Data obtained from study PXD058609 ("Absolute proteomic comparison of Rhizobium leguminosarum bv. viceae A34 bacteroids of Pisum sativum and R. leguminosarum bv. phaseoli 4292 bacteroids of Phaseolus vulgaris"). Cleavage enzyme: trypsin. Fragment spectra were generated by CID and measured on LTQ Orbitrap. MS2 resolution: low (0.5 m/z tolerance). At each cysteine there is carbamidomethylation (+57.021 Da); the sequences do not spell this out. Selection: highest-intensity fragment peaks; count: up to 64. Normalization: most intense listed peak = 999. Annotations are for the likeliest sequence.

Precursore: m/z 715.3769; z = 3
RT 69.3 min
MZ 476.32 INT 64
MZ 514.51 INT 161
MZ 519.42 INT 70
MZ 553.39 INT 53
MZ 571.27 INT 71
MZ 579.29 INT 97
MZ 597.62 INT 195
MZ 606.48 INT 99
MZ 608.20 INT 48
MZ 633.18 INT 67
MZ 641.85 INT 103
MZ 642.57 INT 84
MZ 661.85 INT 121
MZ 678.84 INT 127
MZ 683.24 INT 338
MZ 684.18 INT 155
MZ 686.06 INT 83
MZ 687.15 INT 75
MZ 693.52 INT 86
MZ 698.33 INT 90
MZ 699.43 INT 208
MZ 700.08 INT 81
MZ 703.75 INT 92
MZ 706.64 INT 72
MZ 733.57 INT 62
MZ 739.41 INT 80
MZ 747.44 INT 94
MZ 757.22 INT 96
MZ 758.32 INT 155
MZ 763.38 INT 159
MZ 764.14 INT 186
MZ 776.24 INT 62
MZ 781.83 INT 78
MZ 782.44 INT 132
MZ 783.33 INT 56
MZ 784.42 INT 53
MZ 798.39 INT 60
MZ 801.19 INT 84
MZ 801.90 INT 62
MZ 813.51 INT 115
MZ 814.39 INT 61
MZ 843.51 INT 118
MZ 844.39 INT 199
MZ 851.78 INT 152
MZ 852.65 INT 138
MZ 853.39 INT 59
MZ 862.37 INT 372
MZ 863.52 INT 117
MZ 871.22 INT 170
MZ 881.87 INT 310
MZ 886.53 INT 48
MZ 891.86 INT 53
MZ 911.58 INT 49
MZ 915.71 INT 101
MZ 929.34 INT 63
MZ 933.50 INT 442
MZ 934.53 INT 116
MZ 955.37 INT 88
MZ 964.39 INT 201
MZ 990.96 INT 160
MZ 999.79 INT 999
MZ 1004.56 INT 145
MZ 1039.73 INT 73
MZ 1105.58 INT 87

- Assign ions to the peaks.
  519.42 is y5; 747.44 is y7; 862.37 is y8; 933.50 is y9; 1004.56 is y10; 1105.58 is y11; 553.39 is y11^2; 1039.73 is b10; 606.48 is b12^2; 641.85 is b13^2; 699.43 is b14^2; 757.22 is b15^2; 813.51 is b16^2; 871.22 is b17^2; 964.39 is b19^2; 999.79 is b20^2; 844.39 is y8-H2O; 863.52 is y8 isotope; 934.53 is y9 isotope

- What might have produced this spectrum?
  KILNESGLAITAADDLDDAAK (almost certain)

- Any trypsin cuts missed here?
  1, located after K1.